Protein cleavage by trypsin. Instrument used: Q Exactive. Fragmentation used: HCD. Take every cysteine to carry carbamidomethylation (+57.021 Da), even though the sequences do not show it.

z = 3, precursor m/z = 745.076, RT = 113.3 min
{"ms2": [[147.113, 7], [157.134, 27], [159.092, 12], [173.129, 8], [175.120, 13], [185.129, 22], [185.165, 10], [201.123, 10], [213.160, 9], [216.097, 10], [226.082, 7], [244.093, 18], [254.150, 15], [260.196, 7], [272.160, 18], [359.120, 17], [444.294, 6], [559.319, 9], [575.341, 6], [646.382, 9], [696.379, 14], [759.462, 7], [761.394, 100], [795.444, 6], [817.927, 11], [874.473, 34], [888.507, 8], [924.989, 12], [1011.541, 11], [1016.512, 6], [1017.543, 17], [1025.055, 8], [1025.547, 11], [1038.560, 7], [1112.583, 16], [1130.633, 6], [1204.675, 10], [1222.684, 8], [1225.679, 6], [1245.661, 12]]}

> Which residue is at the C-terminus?
Arginine [R].

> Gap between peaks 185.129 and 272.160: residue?
Difference 87.031, in line with serine (S) (residue mass 87.032).

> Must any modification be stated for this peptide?
No, there is none to report.

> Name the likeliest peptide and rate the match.
LASLTLSHNAITHLPENVFR
P(correct): 0.99
Alternative assignments: none

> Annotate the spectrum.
{"157.134": "a2", "173.129": "internal SL-CO", "175.120": "y1", "185.129": "b2", "201.123": "internal SL", "216.097": "internal EN-CO", "226.082": "internal EN-H2O", "244.093": "internal EN", "254.150": "b3-H2O", "272.160": "b3", "761.394": "y6", "817.927": "y14²⁺", "874.473": "y7", "924.989": "y16²⁺", "1011.541": "y8", "1025.055": "y18²⁺", "1025.547": "y18²⁺ 13C", "1112.583": "y9", "1204.675": "b12-H2O", "1222.684": "b12", "1225.679": "y10"}
Likely also present: AISYCHETMTGWVHDVLGR, charge 3, m/z 744.68; its peaks: y4 444.294, y5 559.319, y6 696.379, y7 795.444